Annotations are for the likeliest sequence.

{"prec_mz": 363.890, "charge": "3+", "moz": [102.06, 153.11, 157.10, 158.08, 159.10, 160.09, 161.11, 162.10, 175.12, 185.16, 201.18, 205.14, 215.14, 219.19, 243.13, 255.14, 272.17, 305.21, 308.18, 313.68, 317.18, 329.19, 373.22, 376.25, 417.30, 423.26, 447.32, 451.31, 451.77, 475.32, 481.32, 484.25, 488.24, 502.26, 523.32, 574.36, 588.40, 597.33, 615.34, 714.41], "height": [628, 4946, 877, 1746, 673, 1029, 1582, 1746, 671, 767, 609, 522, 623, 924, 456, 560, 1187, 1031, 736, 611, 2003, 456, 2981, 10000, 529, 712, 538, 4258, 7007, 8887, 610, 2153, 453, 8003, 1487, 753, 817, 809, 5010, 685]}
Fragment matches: 175.12 y1, 272.17 y2, 373.22 y3, 502.26 y4, 615.34 y5, 308.18 y5++, 714.41 y6, 376.25 b1, 475.32 b2, 588.40 b3, 255.14 y2-NH3, 484.25 y4-H2O, 597.33 y5-H2O, 447.32 a2, 215.14 int. IE-CO, 243.13 int. IE, 102.06 imm E
Proposed peptide: (itraq8)-AVIETPR
How sure: 99%
Other possibilities: nothing close

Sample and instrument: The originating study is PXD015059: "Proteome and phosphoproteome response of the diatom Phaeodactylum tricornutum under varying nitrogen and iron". Species sampled: Phaeodactylum tricornutum. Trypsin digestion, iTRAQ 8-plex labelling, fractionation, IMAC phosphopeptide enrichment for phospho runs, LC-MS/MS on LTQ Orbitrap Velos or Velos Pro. Conditions of this sample: material: cells. The peptides result from digestion with trypsin. Instrument for these spectra: LTQ Orbitrap Velos.